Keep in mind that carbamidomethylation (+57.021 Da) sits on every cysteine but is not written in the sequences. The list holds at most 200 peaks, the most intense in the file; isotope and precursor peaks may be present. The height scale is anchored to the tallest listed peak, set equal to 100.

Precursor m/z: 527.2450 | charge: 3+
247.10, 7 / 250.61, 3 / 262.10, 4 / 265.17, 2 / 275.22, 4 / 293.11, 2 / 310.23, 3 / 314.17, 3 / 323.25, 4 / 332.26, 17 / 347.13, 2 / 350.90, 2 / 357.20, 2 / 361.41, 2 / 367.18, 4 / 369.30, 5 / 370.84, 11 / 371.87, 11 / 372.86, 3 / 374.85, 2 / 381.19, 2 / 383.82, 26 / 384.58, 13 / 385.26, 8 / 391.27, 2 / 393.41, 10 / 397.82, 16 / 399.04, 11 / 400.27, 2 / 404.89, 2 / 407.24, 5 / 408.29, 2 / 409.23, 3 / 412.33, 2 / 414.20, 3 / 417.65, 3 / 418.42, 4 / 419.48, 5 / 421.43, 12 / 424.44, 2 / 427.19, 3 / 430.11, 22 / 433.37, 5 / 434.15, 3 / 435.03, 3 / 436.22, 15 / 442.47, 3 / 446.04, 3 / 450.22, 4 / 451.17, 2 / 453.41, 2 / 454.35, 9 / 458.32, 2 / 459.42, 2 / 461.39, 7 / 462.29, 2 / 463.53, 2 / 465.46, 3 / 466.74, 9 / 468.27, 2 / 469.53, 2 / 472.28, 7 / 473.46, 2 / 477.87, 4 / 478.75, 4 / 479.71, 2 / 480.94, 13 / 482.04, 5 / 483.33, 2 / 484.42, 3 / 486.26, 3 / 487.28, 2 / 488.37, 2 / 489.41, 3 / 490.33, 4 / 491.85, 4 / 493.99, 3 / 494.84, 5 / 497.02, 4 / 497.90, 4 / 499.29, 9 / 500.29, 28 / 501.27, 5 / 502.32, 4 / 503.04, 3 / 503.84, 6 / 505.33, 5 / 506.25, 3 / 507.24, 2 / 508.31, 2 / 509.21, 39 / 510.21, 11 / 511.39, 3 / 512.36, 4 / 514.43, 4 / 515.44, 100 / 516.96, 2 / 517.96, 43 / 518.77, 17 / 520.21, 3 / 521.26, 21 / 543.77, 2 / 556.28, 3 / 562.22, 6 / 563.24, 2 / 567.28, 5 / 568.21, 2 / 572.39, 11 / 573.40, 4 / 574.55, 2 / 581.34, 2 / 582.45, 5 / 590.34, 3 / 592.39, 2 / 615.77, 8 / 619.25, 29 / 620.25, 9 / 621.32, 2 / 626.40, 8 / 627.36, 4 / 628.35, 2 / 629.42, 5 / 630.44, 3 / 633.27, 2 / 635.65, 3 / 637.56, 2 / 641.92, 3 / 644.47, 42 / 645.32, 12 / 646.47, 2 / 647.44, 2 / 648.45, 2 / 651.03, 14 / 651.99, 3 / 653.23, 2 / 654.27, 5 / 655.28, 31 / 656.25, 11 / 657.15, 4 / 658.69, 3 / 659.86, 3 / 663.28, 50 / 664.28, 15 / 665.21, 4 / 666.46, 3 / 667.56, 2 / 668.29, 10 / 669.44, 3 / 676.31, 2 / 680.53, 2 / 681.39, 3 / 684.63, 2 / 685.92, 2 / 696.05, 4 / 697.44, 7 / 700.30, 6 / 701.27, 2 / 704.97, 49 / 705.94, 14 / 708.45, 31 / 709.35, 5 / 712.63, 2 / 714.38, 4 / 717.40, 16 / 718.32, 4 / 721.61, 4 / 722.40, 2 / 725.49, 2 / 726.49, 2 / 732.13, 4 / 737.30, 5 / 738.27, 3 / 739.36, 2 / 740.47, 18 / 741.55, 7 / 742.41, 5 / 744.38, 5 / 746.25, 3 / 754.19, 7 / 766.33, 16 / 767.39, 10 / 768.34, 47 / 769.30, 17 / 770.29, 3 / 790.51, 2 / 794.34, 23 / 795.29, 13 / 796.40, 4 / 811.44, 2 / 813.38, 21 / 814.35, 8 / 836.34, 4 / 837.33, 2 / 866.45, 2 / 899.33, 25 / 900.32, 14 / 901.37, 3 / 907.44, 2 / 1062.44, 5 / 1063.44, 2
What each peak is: 262.10 is y2+; 332.26 is y5++ or b3-H2O+; 397.82 is y6++; 430.11 is y11+++; 454.35 is y7++; 500.29 is y4+; 501.27 is y4+ isotope; 521.26 is precursor-H2O+++; 572.39 is y9++; 615.77 is y10++; 644.47 is y11++; 651.03 is b11-H2O++; 655.28 is b6-H2O+; 656.25 is b6-H2O+ isotope; 663.28 is y5+; 664.28 is y5+ isotope; 708.45 is b12-H2O++; 768.34 is b7-H2O+; 769.30 is b7-H2O+ isotope; 794.34 is y6+; 795.29 is y6+ isotope; 907.44 is y7+
First choice: EYGSHVLMYTHDK [0.99]
Modified residues: none | Formula: C70H102N18O22S | Mass error: -0.3 ppm | Cleavages seen: 8 of 12 | From protein: Peptidase M16C associated domain-containing protein (CHLRE_01g020918v5, A0A2K3E651) | Location: 104-116 | Taxon: Chlamydomonas reinhardtii | Measured neutral mass: 1578.713 Da | Residues the ladder does not order: E1-Y2, H5-V6, T10-H11, D12-K13

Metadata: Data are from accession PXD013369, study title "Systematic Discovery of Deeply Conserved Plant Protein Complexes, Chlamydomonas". The sample comes from Chlamydomonas reinhardtii. The sample: run type: fraction series; material: whole cells; fraction: 50. Proteins were digested with trypsin. Precursor fragmentation: CID. Expect fragment mass errors of up to 0.5 m/z.